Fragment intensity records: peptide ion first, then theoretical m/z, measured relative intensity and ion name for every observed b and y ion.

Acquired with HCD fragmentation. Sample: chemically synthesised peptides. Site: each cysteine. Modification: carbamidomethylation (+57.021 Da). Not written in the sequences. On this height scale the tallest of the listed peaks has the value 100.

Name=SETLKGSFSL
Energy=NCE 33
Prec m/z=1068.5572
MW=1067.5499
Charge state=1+
  Ion m/z        RA Annotation
=============================
   217.08        47        b2
   318.13       100        b3
   431.21        12        b4
   559.31         6        b5
   616.33        29        b6
   638.35        55        y6
   703.36        22        b7
   751.43        10        y7
   850.43         7        b8

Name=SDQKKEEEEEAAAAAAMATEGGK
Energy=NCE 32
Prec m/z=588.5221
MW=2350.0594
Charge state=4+
  Ion m/z        RA Annotation
=============================
   131.08         3      y3++
   147.11        13        y1
   204.13         4        y2
   261.16        33        y3
   331.12         4        b3
   347.17        11      y7++
   390.20        16        y4
   491.25        47        y5
   562.28       100        y6
   652.29        23     b11++
   687.80        64     b12++
   693.32        90        y7
   723.32        93     b13++
   758.84        66     b14++
   764.36        47        y8
   794.36        29     b15++
   829.88        12     b16++
   835.40        16        y9
   845.40         4        b7
   906.43         4       y10

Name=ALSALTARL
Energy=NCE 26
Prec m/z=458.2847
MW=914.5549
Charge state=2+
  Ion m/z        RA Annotation
=============================
   132.10         2        y1
   185.13        30        b2
   272.16        10        b3
   287.19         2      y5++
   343.20         6        b4
   359.24         6        y3
   366.22         2      y7++
   422.77         2      y8++
   456.28         1        b5
   460.29        30        y4
   573.37        42        y5
   644.41        20        y6
   731.44       100        y7

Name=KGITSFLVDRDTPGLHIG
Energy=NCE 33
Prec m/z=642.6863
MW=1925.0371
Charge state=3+
  Ion m/z        RA Annotation
=============================
   186.12         7        b2
   189.12        17        y2
   299.21        12        b3
   326.18        29        y3
   400.26         3        b4
   483.26         5      y9++
   487.29         2        b5
   540.78         2     y10++
   559.32         3     b10++
   593.34         7        y6
   616.84         7     b11++
   634.36         5        b6
   646.85         3     y12++
   667.36         9     b12++
   694.39         3        y7
   720.39        10     y13++
   744.40        36     b14++
   747.44         2        b7
   763.90         7     y14++
   800.94       100     b15++
   814.43        16     y15++
   869.47        16     b16++
   870.97         5     y16++
   899.48        19     y17++
   961.54         2        b9

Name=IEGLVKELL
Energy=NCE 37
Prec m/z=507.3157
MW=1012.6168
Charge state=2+
  Ion m/z        RA Annotation
=============================
   132.10        35        y1
   243.13        76        b2
   245.19        11        y2
   300.16       100        b3
   374.23         3        y3
   386.25         2      y7++
   413.24         9        b4
   502.32        74        y4
   512.31         6        b5
   601.39        21        y5
   640.40        38        b6
   769.45        32        b7
   771.50        13        y7
   882.53         8        b8
   900.54         7        y8

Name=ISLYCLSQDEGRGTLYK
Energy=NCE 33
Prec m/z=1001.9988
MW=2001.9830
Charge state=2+
  Ion m/z        RA Annotation
=============================
   147.11        23        y1
   201.12        42        b2
   310.18        46        y2
   314.21        19        b3
   423.26        12        y3
   477.27        12        b4
   524.31         4        y4
   581.33        15        y5
   637.30        15        b5
   683.85         4     y12++
   763.87        23     y13++
   794.45        27        y7
   845.40        31     y14++
   901.94        23     y15++
   923.49        58        y8
   945.46        23     y16++
  1038.52        38        y9
  1166.58        23       y10
  1253.61       100       y11
  1366.70        38       y12
  1526.73        35       y13

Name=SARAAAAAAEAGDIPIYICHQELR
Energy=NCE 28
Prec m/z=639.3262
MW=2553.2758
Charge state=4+
  Ion m/z        RA Annotation
=============================
   175.12         4        y1
   288.20         7        y2
   300.17         5      b7++
   315.18         1        b3
   335.69        17      b8++
   371.20        19      b9++
   386.21         4        b4
   417.25         2        y3
   435.73        18     b10++
   443.56         6    y10+++
   457.25         4        b5
   471.24         4     b11++
   478.24         1      y7++
   481.26         1    y11+++
   528.29         7        b6
   545.30         4        y4
   557.27         4     b13++
   559.77        12      y8++
   599.33        29        b7
   605.30         1    y15+++
   616.32         5      y9++
   664.84       100     y10++
   670.36        60        b8
   682.36         6        y5
   721.38        18     y11++
   741.40        38        b9
   756.37         2    b22+++
   778.90         6     y12++
   799.41         3    y22+++
   800.41         1     b17++
   807.41        37     y13++
   842.39        18        y6
   842.93        21     y14++
   870.44        17       b10
   907.45         7     y15++
   942.97         3     y16++
   955.48        10        y7
  1113.53         7       b13
  1118.54        17        y8
  1120.56         3     y21++
  1231.63         3        y9
  1328.68        19       y10

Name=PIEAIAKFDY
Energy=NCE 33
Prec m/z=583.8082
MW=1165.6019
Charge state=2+
  Ion m/z        RA Annotation
=============================
   182.08        40        y1
   211.14       100        b2
   297.11        14        y2
   340.19        52        b3
   411.22        48        b4
   435.76         3      b8++
   444.18         7        y3
   493.27        12      b9++
   524.31        13        b5
   572.27        64        y4
   595.34        10        b6
   643.31        62        y5
   723.44         5        b7
   756.39        23        y6
   827.43        31        y7
   870.51         5        b8
   956.47        70        y8
  1069.56        18        y9

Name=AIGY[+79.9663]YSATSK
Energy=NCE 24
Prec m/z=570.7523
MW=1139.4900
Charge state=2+
  Ion m/z        RA Annotation
=============================
   185.13        23        b2
   234.14         1        y2
   242.15         3        b3
   335.19         3        y3
   406.23         2        y4
   478.69        25      y8++
   485.18         4        b4
   493.26         3        y5
   535.23        15      y9++
   656.33         9        y6
   899.35         5        y7
   956.38       100        y8

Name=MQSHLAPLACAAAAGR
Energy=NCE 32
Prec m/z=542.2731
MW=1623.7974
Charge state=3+
  Ion m/z        RA Annotation
=============================
   175.12        16        y1
   232.14        10        y2
   303.18        21        y3
   334.66         4      b6++
   338.66         9      y7++
   374.21        53        y4
   383.19        35      b7++
   439.73        12      b8++
   445.25       100        y5
   475.25        13      b9++
   479.25         3     y10++
   484.20         9        b4
   516.29        94        y6
   555.27         9     b10++
   597.28        18        b5
   668.32        70        b6
   676.32        73        y7
   747.36        36        y8
   765.37         5        b7
   878.46        29        b8
   949.49        30        b9
   957.49         5       y10

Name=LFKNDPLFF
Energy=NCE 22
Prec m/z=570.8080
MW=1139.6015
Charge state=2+
  Ion m/z        RA Annotation
=============================
   166.09        34        y1
   261.16        19        b2
   313.15        82        y2
   358.19         2      b6++
   389.25         2        b3
   414.73        17      b7++
   488.27        69      b8++
   503.30         2        b4
   514.27         4      y8++
   523.29        15        y4
   618.32        18        b5
   638.32         1        y5
   715.38        14        b6
   752.36         2        y6
   828.46       100        b7
   880.46        48        y7
   975.53        35        b8
  1027.52        16        y8